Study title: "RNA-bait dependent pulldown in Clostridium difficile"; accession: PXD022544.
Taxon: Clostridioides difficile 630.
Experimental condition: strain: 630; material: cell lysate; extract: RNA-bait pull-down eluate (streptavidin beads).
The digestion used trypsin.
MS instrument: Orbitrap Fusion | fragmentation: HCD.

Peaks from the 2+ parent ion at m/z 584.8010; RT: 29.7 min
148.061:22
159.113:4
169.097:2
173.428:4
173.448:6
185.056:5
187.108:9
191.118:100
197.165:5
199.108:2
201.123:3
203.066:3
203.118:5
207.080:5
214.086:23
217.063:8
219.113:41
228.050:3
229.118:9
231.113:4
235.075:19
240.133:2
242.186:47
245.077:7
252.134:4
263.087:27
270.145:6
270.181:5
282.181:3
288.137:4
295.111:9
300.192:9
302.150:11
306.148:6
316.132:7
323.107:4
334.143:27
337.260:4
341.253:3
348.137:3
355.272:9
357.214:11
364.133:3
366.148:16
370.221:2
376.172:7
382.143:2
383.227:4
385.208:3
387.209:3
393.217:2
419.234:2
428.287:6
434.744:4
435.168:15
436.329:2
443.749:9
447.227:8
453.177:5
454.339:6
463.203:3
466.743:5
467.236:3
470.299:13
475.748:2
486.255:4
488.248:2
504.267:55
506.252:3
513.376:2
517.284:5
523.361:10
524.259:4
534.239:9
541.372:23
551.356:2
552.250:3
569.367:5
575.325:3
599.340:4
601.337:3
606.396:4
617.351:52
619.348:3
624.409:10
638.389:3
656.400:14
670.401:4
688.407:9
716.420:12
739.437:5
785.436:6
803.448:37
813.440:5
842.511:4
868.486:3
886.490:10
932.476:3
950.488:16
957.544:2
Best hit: AFM[Oxidation]SVLKLDE [very strong]
Modified residues: oxidation on M3 | Molecular formula: C52H85N11O17S | Error: +2.5 ppm | Explained intensity: 75% | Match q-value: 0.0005 | Species: Clostridioides difficile | Neutral mass: 1167.587 Da | Order not shown by the fragments: A1-F2
Peaks accounted for:
  148.061 y1
  159.113 SV-CO internal
  169.097 SV-H2O internal
  187.108 SV internal
  191.118 a2
  201.123 LD-CO internal
  207.080 M[Oxidation]S-CO internal
  217.063 M[Oxidation]S-H2O internal
  219.113 b2
  229.118 LD internal
  235.075 M[Oxidation]S internal
  242.186 LK internal
  245.077 y2-H2O
  263.087 y2
  282.181 SVL-H2O internal
  295.111 FM[Oxidation] internal
  300.192 SVL internal
  302.150 b3-CH4SO
  316.132 M[Oxidation]SV-H2O internal
  334.143 M[Oxidation]SV internal
  341.253 VLK internal
  348.137 b3-H2O
  355.272 LKL internal
  357.214 KLD internal
  364.133 FM[Oxidation]S-H2O internal
  366.148 b3
  376.172 y3
  382.143 FM[Oxidation]S internal
  428.287 SVLK internal
  435.168 b4-H2O
  443.749 y8-CH4SO^2
  447.227 M[Oxidation]SVL internal
  453.177 b4
  454.339 VLKL internal
  466.743 y8-H2O^2
  467.236 y8-NH3^2
  470.299 LKLD internal
  475.748 y8^2
  486.255 y4-H2O
  488.248 b5-CH4SO
  504.267 y4
  534.239 b5-H2O
  552.250 b5
  599.340 y5-H2O
  601.337 b6-CH4SO
  617.351 y5
  716.420 y6
  785.436 y7-H2O
  803.448 y7
  842.511 b8-CH4SO
  886.490 y8-CH4SO
  932.476 y8-H2O
  950.488 y8
  957.544 b9-CH4SO